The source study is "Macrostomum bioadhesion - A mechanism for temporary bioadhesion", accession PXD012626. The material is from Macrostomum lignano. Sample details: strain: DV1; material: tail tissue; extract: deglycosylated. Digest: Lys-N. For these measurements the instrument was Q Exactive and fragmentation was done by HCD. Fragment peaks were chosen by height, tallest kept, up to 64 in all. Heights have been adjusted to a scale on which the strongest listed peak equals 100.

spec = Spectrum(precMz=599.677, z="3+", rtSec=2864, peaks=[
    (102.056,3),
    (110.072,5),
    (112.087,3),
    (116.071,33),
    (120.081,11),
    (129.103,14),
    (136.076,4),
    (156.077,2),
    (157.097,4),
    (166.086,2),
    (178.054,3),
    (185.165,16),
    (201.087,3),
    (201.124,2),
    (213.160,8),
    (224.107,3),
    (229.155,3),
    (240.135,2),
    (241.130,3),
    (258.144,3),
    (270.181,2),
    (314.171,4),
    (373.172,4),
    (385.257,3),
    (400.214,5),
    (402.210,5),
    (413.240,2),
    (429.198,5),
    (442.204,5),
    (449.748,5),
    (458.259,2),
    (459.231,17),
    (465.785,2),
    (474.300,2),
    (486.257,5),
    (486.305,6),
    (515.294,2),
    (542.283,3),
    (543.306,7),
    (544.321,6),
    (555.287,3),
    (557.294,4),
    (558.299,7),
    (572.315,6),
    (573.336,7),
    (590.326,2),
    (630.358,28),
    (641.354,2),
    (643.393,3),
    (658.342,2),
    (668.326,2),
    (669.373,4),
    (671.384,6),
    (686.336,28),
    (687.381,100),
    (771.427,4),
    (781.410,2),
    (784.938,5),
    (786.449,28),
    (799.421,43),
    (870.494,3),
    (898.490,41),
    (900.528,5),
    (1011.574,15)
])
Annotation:
imm(E) 102.056
imm(R-17) 112.087
y1 116.071
internal-VG-28 129.103
internal-VG 157.097
internal-IV-28 185.165
internal-AE 201.087
internal-IV 213.160
y2 229.155
b2-18 240.135
b2 258.144
internal-LVG 270.181
internal-IAE 314.171
b3 373.172
y3 385.257
b7^2+ 400.214
internal-GSTR 402.210
internal-AEIV 413.240
internal-EDIA 429.198
b8^2+ 449.748
a4 458.259
b4 486.257
y4 486.305
b5 557.294
y5 573.336
y6 630.358
a6 658.342
b6-18 668.326
y7-18 669.373
b6 686.336
y7 687.381
a7 771.427
b7-18 781.410
b15^2+ 784.938
y8 786.449
b7 799.421
a8 870.494
b8 898.490
b9 1011.574
Best match: KEDIAEIVLVGGSTRIP (prob. 0.99)
PTMs: none; Share of listed intensity explained: 81%; Backbone bonds with an ion: 15 of 16; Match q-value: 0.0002; Order not shown by the fragments: K1-E2